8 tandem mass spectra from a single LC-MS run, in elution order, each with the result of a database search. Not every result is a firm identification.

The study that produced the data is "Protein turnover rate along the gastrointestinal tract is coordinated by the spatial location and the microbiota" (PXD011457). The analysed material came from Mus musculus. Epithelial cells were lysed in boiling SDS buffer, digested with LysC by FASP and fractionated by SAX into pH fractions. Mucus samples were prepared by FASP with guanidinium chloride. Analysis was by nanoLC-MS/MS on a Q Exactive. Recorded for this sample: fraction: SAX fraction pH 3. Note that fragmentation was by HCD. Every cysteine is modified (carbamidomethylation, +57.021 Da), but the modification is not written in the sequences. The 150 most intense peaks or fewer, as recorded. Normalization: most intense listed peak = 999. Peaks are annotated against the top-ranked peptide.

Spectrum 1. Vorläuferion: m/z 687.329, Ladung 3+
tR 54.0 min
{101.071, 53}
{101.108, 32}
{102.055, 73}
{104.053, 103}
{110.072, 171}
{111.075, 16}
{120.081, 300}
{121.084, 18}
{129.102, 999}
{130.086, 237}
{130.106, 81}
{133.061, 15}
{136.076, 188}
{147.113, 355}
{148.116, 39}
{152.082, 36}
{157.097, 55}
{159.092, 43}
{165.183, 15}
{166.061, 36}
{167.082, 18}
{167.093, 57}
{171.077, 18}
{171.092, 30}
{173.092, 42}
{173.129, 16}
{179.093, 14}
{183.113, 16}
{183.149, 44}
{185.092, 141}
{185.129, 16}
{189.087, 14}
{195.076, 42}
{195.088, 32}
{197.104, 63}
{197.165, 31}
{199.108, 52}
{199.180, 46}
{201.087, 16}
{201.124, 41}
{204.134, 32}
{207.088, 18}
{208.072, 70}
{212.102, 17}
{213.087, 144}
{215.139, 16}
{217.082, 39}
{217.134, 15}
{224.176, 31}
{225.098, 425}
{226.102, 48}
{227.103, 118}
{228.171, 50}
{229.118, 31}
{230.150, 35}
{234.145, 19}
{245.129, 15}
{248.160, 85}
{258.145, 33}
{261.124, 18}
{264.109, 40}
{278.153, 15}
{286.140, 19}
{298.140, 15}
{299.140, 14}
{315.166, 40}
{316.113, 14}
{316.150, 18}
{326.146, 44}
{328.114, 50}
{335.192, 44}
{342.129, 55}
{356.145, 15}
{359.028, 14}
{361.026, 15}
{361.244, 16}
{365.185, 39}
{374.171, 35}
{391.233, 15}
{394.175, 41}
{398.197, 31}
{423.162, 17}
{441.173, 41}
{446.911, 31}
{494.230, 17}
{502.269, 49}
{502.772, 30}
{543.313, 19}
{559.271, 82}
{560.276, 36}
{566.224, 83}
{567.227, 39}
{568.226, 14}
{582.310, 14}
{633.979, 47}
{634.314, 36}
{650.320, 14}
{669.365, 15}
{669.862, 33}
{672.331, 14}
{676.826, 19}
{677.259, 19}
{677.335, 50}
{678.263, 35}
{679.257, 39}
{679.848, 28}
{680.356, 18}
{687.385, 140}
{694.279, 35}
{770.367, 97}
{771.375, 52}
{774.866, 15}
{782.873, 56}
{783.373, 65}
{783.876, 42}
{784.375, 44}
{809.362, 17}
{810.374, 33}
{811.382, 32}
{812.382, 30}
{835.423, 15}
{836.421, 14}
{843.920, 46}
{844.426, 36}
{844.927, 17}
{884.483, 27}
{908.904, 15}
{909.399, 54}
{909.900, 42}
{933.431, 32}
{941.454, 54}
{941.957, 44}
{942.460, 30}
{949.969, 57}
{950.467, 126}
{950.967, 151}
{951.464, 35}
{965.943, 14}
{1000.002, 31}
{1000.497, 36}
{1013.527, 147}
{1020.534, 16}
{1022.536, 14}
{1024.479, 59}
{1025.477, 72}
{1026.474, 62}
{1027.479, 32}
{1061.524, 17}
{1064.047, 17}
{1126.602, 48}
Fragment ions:
147.113 y1
204.134 y2
167.093 y3 2+
559.271 y5
770.367 y7
933.431 y8
1061.524 y9
679.848 y12 2+
213.087 b2
328.114 b3
129.102 y1-H2O
130.086 y1-NH3
315.166 y3-H2O
316.150 y3-NH3
195.076 b2-H2O
185.092 a2
316.113 internal EEG
342.129 internal DPE
356.145 internal PEE
374.171 internal PEF
391.233 internal VKY
101.108 imm. K
102.055 imm. E
120.081 imm. F
136.076 imm. Y
121.084 imm. F isotope
130.106 y1-H2O isotope
148.116 y1 isotope
560.276 y5 isotope
771.375 y7 isotope
Best hit: DPDPEFPTVKYPNPEEGK via the M+1 peak (confidence 99%)
Calculated mass: 2057.9582 Da | From protein: Phosphopentomutase (Pgm2, Q7TSV4) | Position in protein: 291-308 | Taxon: Mus musculus

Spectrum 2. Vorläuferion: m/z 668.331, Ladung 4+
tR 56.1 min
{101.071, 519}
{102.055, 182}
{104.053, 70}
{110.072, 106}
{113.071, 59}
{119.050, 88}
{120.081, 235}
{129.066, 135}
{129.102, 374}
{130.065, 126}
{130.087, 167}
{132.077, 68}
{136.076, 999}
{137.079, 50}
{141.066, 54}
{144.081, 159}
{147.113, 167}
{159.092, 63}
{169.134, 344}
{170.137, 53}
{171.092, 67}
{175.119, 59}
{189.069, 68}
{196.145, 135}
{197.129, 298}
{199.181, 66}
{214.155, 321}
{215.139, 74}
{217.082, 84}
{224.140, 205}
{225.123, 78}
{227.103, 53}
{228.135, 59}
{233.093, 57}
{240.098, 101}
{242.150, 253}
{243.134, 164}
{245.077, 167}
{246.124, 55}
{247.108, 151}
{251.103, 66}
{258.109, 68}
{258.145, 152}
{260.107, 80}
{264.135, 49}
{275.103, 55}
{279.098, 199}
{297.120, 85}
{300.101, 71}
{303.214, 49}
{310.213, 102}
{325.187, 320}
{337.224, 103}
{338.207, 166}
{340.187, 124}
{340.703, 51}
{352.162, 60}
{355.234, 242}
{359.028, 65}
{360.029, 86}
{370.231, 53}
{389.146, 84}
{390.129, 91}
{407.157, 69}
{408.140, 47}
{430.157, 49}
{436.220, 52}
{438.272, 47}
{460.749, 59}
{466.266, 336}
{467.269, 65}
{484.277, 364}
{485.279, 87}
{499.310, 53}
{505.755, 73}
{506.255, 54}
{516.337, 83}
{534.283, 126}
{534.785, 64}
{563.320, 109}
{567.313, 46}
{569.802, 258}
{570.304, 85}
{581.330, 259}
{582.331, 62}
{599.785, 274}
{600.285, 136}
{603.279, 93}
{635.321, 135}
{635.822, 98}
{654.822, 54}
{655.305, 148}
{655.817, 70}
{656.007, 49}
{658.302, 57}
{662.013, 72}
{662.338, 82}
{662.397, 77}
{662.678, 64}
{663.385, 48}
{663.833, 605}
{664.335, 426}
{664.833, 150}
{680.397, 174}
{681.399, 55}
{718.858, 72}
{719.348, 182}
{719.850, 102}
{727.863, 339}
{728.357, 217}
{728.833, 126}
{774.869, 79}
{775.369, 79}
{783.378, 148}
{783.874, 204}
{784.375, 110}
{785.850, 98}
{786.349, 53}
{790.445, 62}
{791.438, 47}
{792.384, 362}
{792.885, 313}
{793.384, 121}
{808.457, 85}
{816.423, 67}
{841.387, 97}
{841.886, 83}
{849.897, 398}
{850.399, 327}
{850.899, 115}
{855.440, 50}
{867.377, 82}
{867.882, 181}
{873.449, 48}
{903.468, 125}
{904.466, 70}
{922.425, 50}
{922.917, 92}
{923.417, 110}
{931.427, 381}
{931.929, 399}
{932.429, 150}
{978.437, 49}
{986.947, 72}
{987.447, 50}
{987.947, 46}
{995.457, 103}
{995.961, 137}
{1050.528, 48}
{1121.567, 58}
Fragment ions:
147.113 y1
303.214 y2
516.337 y4
460.749 y8 2+
534.283 y9 2+
569.802 y10 2+
635.321 y11 2+
663.833 y12 2+
727.863 y13 2+
792.384 y14 2+
849.897 y15 2+
931.427 y16 2+
995.457 y17 2+
242.150 b2
355.234 b3
484.277 b4
581.330 b5
680.397 b6
808.457 b7
129.102 y1-H2O
130.087 y1-NH3
499.310 y4-NH3
903.468 y8-NH3
1050.528 y9-NH3
1121.567 y10-NH3
654.822 y12-H2O 2+
718.858 y13-H2O 2+
719.348 y13-NH3 2+
783.378 y14-H2O 2+
783.874 y14-NH3 2+
841.387 y15-NH3 2+
922.425 y16-H2O 2+
922.917 y16-NH3 2+
986.947 y17-NH3 2+
224.140 b2-H2O
225.123 b2-NH3
337.224 b3-H2O
338.207 b3-NH3
466.266 b4-H2O
563.320 b5-H2O
790.445 b7-H2O
101.071 a1
214.155 a2
169.134 internal PV-CO
189.069 internal GM
197.129 internal PV
215.139 internal IE-CO
217.082 internal SE
227.103 internal EP
228.135 internal VQ
240.098 internal EQ-H2O
243.134 internal IE
245.077 internal DE
251.103 internal YD-CO
258.109 internal EQ
260.107 internal GMA
279.098 internal YD
325.187 internal PVQ
340.187 internal IEP
370.231 internal GRR
390.129 internal YDE-H2O
407.157 internal QYD
408.140 internal YDE
430.157 internal DEQG
603.279 internal PVQYD
102.055 imm. E
104.053 imm. M
120.081 imm. F
136.076 imm. Y
137.079 imm. Y isotope
170.137 internal PV-CO isotope
467.269 b4-H2O isotope
485.279 b4 isotope
534.785 y9 2+ isotope
570.304 y10 2+ isotope
582.331 b5 isotope
635.822 y11 2+ isotope
664.335 y12 2+ isotope
664.833 y12 2+ 2nd isotope
681.399 b6 isotope
719.850 y13-NH3 2+ isotope
784.375 y14-NH3 2+ isotope
792.885 y14 2+ isotope
793.384 y14 2+ 2nd isotope
841.886 y15-NH3 2+ isotope
850.399 y15 2+ isotope
850.899 y15 2+ 2nd isotope
904.466 y8-NH3 isotope
923.417 y16-NH3 2+ isotope
931.929 y16 2+ isotope
932.429 y16 2+ 2nd isotope
987.447 y17-NH3 2+ isotope
987.947 y17-NH3 2+ 2nd isotope
995.961 y17 2+ isotope
Best hit: QLIEPVQYDEQGMAFSTSEGRRK via the M+1 peak (confidence 99%)
Calculated mass: 2668.2915 Da | From protein: Small ribosomal subunit protein uS9m (Mrps9, Q9D7N3) | Position in protein: 249-271 | Taxon: Mus musculus

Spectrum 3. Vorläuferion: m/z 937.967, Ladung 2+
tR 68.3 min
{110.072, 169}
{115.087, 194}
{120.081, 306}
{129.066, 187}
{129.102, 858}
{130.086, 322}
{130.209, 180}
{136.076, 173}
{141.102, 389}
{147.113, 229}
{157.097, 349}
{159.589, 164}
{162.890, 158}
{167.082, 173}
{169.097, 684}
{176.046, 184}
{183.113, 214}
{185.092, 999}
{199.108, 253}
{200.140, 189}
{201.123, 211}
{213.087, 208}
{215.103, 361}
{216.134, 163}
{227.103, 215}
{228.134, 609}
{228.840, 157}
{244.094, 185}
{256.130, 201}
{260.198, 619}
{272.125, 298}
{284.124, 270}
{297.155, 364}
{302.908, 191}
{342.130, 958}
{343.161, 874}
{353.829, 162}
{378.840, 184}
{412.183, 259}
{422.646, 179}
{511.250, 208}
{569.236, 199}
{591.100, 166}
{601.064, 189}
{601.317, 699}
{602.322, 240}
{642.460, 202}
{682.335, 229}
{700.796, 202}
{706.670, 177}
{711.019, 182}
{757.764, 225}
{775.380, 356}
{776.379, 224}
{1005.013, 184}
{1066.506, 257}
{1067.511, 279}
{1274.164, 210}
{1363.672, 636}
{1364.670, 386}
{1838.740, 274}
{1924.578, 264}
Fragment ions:
147.113 y1
260.198 y2
601.317 y5
775.380 y7
1066.506 y10
1363.672 y13
682.335 y13 2+
129.066 b2
228.134 b3
343.161 b4
511.250 b6
129.102 y1-H2O
130.086 y1-NH3
200.140 a3
256.130 internal APS
272.125 internal GVD
284.124 internal DPA
342.130 internal PED
120.081 imm. F
602.322 y5 isotope
776.379 y7 isotope
1067.511 y10 isotope
1364.670 y13 isotope
Best hit: AGVDPAPSLGSFSSPEDIK via the M+1 peak (confidence 99%)
Calculated mass: 1872.9105 Da | From protein: Tensin-3 (Tns3, Q5SSZ5) | Position in protein: 791-809 | Taxon: Mus musculus

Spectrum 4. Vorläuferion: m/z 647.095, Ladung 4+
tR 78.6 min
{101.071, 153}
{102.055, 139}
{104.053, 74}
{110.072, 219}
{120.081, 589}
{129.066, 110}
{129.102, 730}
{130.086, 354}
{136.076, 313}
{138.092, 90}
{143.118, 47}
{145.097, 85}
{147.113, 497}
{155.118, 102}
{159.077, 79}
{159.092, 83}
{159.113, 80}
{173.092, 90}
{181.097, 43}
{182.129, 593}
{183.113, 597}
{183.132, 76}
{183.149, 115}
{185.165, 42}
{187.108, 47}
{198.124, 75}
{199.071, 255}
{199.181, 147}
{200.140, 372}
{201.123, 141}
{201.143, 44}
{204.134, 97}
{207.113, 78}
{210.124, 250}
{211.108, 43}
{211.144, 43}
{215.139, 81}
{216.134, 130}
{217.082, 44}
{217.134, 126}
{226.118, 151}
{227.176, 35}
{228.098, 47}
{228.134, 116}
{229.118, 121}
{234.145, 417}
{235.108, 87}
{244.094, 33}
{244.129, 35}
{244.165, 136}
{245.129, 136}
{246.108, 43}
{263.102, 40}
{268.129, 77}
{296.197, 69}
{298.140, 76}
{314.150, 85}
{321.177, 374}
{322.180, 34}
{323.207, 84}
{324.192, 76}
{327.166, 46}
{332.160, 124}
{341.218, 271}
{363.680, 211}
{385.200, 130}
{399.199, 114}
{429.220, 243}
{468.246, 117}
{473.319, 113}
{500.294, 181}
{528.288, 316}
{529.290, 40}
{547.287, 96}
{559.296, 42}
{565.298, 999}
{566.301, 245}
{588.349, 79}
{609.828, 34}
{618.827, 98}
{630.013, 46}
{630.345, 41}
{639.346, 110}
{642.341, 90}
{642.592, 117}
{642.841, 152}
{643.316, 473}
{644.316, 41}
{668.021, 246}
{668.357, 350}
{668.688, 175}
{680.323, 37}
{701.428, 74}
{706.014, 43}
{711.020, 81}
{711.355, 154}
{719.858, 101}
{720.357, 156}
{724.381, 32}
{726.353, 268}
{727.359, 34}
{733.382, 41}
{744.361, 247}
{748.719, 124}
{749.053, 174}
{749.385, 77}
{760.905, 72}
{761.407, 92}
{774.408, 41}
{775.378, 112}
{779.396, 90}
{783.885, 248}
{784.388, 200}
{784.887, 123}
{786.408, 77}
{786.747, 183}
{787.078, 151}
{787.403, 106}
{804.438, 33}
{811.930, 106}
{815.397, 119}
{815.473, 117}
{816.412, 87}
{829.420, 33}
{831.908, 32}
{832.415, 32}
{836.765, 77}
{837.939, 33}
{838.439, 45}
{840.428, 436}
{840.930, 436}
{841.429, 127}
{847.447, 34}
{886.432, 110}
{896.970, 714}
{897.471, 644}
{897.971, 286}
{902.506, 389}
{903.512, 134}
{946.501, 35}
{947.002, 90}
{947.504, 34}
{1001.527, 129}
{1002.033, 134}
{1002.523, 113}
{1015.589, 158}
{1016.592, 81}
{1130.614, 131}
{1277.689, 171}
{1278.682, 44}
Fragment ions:
147.113 y1
234.145 y2
321.177 y3
468.246 y4
565.298 y5
680.323 y6
779.396 y7
711.020 y18 3+
748.719 y19 3+
786.408 y20 3+
228.134 b2
341.218 b3
129.102 y1-H2O
130.086 y1-NH3
216.134 y2-H2O
547.287 y5-H2O
210.124 b2-H2O
211.108 b2-NH3
323.207 b3-H2O
324.192 b3-NH3
837.939 b14-H2O 2+
838.439 b14-NH3 2+
1001.527 b17-H2O 2+
101.071 a1
200.140 a2
642.341 prec-H2O 4+
642.592 prec-NH3 4+
314.150 internal PFS-H2O
332.160 internal PFS
120.081 imm. F
136.076 imm. Y
201.143 a2 isotope
322.180 y3 isotope
566.301 y5 isotope
642.841 prec-NH3 4+ isotope
711.355 y18 3+ isotope
749.053 y19 3+ isotope
749.385 y19 3+ 2nd isotope
786.747 y20 3+ isotope
787.078 y20 3+ 2nd isotope
1002.033 b17-H2O 2+ isotope
Best hit: QVIIQGFRSYRDQTIVDPFSSK via the M+1 peak (confidence 90%)
Calculated mass: 2583.3445 Da | From protein: Structural maintenance of chromosomes protein 3 (Smc3, Q9CW03) | Position in protein: 5-26 | Taxon: Mus musculus

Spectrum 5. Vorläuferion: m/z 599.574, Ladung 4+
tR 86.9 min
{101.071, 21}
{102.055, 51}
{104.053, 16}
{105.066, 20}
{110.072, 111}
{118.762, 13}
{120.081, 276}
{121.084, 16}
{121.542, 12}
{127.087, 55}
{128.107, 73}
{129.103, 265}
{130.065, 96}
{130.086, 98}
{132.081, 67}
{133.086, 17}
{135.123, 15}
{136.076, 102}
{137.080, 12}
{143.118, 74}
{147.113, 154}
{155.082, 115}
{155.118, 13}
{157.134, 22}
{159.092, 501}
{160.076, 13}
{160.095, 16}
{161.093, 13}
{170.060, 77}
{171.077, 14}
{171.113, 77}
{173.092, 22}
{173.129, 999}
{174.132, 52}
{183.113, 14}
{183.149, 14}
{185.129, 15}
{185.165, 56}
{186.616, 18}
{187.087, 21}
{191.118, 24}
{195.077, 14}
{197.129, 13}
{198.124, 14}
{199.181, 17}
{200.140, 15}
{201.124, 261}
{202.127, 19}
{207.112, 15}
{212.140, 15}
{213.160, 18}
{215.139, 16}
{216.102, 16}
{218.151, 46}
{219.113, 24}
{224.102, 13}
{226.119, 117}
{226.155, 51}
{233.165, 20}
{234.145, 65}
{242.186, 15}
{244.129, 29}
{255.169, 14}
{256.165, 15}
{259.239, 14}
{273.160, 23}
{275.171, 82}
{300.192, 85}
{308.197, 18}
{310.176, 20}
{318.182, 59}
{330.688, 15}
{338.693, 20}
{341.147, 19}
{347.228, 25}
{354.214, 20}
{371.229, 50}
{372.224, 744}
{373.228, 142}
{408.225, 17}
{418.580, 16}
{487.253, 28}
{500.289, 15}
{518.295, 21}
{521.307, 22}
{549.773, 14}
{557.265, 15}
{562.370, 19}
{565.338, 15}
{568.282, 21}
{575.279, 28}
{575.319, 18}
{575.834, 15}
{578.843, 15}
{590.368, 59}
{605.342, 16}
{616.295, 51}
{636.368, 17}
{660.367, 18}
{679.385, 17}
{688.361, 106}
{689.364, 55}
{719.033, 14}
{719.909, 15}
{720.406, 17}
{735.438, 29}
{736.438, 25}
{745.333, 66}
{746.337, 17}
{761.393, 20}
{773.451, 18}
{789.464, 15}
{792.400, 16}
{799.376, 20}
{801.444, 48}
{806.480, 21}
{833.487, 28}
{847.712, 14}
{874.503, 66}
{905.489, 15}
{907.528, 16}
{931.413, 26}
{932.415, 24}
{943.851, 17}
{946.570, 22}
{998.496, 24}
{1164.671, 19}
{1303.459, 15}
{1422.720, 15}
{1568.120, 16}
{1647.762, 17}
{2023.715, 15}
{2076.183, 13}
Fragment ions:
147.113 y1
218.151 y2
275.171 y3
372.224 y4
186.616 y4 2+
487.253 y5
244.129 y5 2+
616.295 y6
745.333 y7
931.413 y8
201.124 b2
300.192 b3
371.229 b4
518.295 b5
874.503 b8
578.843 b11 2+
418.580 b12 3+
129.103 y1-H2O
130.086 y1-NH3
200.140 y2-H2O
354.214 y4-H2O
183.113 b2-H2O
500.289 b5-H2O
173.129 a2
127.087 internal GP-CO
143.118 internal VA-CO
155.082 internal GP
171.113 internal VA
185.165 internal IV-CO
191.118 internal AF-CO
213.160 internal IV
219.113 internal AF
226.119 internal PGA
226.155 internal PK
242.186 internal LK
308.197 internal PPL
318.182 internal VAF
341.147 internal DPGA
590.368 internal PKGPPL
102.055 imm. E
120.081 imm. F
159.092 imm. W
121.084 imm. F isotope
160.095 imm. W isotope
174.132 a2 isotope
202.127 b2 isotope
373.228 y4 isotope
746.337 y7 isotope
932.415 y8 isotope
Best hit: SIVAFLKDPKGPPLWEEDPGAK via the M+1 peak (confidence 99%)
Calculated mass: 2393.2631 Da | From protein: Protein disulfide-isomerase A5 (Pdia5, Q921X9) | Position in protein: 128-149 | Taxon: Mus musculus

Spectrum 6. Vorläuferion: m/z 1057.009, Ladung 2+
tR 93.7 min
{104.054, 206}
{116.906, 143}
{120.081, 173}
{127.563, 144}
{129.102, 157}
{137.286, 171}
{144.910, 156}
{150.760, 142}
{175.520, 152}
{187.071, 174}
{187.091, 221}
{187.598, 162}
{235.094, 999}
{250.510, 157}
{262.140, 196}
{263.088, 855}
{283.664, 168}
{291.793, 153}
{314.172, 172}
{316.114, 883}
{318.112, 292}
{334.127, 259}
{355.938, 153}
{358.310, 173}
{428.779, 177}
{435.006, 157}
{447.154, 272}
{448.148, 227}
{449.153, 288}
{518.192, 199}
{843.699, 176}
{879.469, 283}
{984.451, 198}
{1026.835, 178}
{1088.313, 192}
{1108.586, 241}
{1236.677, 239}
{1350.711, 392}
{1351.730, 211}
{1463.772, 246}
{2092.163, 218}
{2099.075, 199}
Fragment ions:
262.140 y2
879.469 y7
1350.711 y12
263.088 b2
334.127 b3
449.153 b4
129.102 y1-H2O
316.114 b3-H2O
235.094 a2
187.071 internal AD
314.172 internal EAL
318.112 internal MAD
447.154 internal MADE
104.054 imm. M
120.081 imm. F
Best hit: MMADEALDSGLVSRVFQDK via the M+1 peak (confidence 90%)
Calculated mass: 2111.0027 Da | From protein: Delta(3,5)-Delta(2,4)-dienoyl-CoA isomerase, mitochondrial (Ech1, O35459) | Position in protein: 231-249 | Taxon: Mus musculus

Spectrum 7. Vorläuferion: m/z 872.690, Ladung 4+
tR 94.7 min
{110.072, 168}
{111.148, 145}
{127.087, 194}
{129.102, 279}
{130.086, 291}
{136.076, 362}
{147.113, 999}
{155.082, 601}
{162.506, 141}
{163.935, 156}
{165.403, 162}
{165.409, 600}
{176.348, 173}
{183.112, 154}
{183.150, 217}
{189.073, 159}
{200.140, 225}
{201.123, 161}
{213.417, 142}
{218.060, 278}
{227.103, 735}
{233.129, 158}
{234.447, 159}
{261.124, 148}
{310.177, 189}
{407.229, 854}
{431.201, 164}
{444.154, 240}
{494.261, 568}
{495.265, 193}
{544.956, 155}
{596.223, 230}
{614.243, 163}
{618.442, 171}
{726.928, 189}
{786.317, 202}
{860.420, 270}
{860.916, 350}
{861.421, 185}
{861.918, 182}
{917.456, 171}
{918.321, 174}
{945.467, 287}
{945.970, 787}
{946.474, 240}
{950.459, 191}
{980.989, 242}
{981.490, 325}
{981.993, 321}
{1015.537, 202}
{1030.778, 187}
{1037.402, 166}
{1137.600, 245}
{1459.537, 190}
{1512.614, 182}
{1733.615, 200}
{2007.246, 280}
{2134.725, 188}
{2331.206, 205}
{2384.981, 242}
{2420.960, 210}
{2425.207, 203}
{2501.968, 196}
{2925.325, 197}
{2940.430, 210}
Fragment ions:
147.113 y1
310.177 y2
407.229 y3
494.261 y4
860.420 y16 2+
945.467 y18 2+
980.989 y19 2+
155.082 b2
129.102 y1-H2O
130.086 y1-NH3
127.087 a2
136.076 imm. Y
495.265 y4 isotope
860.916 y16 2+ isotope
861.421 y16 2+ 2nd isotope
861.918 y16 2+ 3rd isotope
945.970 y18 2+ isotope
946.474 y18 2+ 2nd isotope
981.490 y19 2+ isotope
981.993 y19 2+ 2nd isotope
Best hit: GPNSEDLNRTVDLLAGLGAERPETANTAQSPYK via the M+3 peak (confidence 75%); or GPNSEDLNRTVDLLAGLGAERPETAN[Deamidated]TAQSPYK via the M+2 peak (confidence 10%)
From protein: Trafficking protein particle complex subunit 10 (Trappc10, Q3TLI0) | Position in protein: 410-442 | Taxon: Mus musculus

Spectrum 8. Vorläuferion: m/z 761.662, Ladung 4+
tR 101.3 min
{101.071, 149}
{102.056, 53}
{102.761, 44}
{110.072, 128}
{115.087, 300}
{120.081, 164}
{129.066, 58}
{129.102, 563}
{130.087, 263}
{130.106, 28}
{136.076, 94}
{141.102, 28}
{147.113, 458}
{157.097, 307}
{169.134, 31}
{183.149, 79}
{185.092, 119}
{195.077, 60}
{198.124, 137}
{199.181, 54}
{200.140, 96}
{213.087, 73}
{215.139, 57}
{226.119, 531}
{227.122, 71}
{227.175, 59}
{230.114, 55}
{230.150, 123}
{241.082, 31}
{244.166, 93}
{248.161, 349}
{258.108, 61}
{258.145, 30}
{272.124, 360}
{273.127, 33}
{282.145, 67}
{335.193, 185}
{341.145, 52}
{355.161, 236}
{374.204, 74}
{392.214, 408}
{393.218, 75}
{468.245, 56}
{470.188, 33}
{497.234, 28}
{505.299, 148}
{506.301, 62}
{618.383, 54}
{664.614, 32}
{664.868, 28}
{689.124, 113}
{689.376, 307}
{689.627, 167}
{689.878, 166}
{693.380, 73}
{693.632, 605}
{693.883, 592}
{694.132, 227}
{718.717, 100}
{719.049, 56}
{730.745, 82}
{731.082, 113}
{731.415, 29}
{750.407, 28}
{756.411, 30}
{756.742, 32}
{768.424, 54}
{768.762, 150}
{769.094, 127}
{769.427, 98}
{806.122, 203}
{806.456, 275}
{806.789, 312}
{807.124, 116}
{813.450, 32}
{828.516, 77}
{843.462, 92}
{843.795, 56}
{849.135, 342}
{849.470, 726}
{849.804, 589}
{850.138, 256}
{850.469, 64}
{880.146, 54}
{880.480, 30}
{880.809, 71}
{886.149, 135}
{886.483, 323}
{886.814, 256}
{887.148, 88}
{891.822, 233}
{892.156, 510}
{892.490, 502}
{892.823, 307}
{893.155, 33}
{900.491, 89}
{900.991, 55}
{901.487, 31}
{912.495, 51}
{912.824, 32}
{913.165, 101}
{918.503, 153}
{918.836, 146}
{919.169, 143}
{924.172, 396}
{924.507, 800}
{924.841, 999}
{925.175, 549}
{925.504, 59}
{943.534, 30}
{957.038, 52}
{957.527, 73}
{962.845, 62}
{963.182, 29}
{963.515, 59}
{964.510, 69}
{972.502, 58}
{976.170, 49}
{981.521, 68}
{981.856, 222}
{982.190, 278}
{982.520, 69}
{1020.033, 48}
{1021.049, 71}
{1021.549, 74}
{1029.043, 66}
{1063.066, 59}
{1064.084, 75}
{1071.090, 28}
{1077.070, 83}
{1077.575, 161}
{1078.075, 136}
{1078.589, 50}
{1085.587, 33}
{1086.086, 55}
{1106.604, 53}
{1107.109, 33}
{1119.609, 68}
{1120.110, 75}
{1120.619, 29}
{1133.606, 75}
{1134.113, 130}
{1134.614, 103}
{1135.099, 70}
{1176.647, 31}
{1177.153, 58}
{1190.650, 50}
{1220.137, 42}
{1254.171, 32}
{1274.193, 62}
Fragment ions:
147.113 y1
248.161 y2
335.193 y3
392.214 y4
505.299 y5
618.383 y6
828.516 y8
768.424 y21 3+
806.122 y22 3+
849.135 y23 3+
891.822 y24 3+
924.172 y25 3+
693.380 y25 4+
981.521 y27 3+
157.097 b2
272.124 b3
497.234 b5
130.087 y1-NH3
230.150 y2-H2O
374.204 y4-H2O
129.102 a2
258.145 internal IGS
341.145 internal DPQ
355.161 internal PQE
468.245 internal PQEL
470.188 internal DPQE
101.071 imm. Q
102.056 imm. E
120.081 imm. F
130.106 a2 isotope
273.127 b3 isotope
393.218 y4 isotope
506.301 y5 isotope
693.632 y25 4+ isotope
693.883 y25 4+ 2nd isotope
694.132 y25 4+ 3rd isotope
768.762 y21 3+ isotope
769.094 y21 3+ 2nd isotope
769.427 y21 3+ 3rd isotope
806.456 y22 3+ isotope
806.789 y22 3+ 2nd isotope
807.124 y22 3+ 3rd isotope
849.470 y23 3+ isotope
849.804 y23 3+ 2nd isotope
850.138 y23 3+ 3rd isotope
892.156 y24 3+ isotope
892.490 y24 3+ 2nd isotope
892.823 y24 3+ 3rd isotope
924.507 y25 3+ isotope
924.841 y25 3+ 2nd isotope
925.175 y25 3+ 3rd isotope
981.856 y27 3+ isotope
982.190 y27 3+ 2nd isotope
982.520 y27 3+ 3rd isotope
Best hit: VGDPQELNGITRSLCAFRQAPLLIGSTK via the M+2 peak (confidence 95%)
Calculated mass: 3040.6128 Da | From protein: Fatty acid synthase (Fasn, P19096) | Position in protein: 299-326 | Taxon: Mus musculus